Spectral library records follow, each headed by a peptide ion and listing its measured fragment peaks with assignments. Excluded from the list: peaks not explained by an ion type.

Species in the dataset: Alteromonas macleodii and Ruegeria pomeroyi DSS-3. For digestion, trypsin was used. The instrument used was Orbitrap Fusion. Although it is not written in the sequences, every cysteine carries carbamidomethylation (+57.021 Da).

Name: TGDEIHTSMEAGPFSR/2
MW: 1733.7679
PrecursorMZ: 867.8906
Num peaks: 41
158.092 4 y1-NH3
159.076 5 b2
175.119 30 y1
215.139 5 internal EI-CO
239.113 16 internal HT
243.133 4 internal EI
245.077 18 internal DE
251.150 11 internal IH
262.151 4 y2
274.103 28 b3
375.151 12 a4
380.194 4 internal EIH
385.137 5 b4-H2O
403.145 50 b4
488.236 16 a5
489.245 4 y4-NH3
506.273 12 y4
516.232 5 b5
563.294 19 y5
601.274 32 y11-H2O++
610.278 35 y11++
625.291 13 a6
634.328 32 y6
653.281 20 b6
657.814 11 y12-H2O++
666.829 5 y12++
722.341 5 y13-H2O++
731.343 4 y13++
736.322 5 b7-H2O
754.337 16 b7
763.370 15 y7
841.376 4 b8
858.887 46 precursor-H2O++
894.411 21 y8
981.443 72 y9
1064.482 11 y10-H2O
1082.492 100 y10
1101.444 4 b10
1201.543 12 y11-H2O
1211.496 4 b12-H2O
1219.553 78 y11
Confidence: 0.99